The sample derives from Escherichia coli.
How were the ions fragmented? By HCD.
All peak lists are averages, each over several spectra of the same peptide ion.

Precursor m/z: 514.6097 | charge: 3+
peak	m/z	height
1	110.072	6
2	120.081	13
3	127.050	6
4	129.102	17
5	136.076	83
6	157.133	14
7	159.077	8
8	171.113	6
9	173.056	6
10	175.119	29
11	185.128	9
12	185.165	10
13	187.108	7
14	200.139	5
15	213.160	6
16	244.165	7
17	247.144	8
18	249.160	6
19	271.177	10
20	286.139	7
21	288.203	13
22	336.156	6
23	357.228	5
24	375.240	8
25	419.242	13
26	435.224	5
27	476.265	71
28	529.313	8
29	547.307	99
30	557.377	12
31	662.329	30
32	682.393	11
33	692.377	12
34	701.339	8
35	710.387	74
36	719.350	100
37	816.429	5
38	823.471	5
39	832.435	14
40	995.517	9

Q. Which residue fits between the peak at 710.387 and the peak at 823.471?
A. Gap: 113.084 | Match: leucine or isoleucine (L/I) | Residue mass: 113.084

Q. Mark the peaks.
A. [(120.081, "imm(F)"), (136.076, "imm(Y)"), (171.113, "internal-LG"), (173.056, "internal-GD"), (175.119, "y1"), (247.144, "internal-FV"), (271.177, "y2-NH3"), (286.139, "internal-LGD"), (288.203, "y2"), (336.156, "internal-TAY"), (357.228, "b3-H2O"), (375.240, "b3"), (419.242, "y3"), (435.224, "internal-VTAY"), (476.265, "y4"), (529.313, "b5-H2O"), (662.329, "y6"), (682.393, "a6"), (692.377, "b6-H2O"), (701.339, "y7-H2O"), (710.387, "b6"), (719.350, "y7"), (823.471, "b7"), (832.435, "y8"), (995.517, "b9")]

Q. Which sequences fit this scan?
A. KFVTAYLGDAGMLR
Match probability: 99%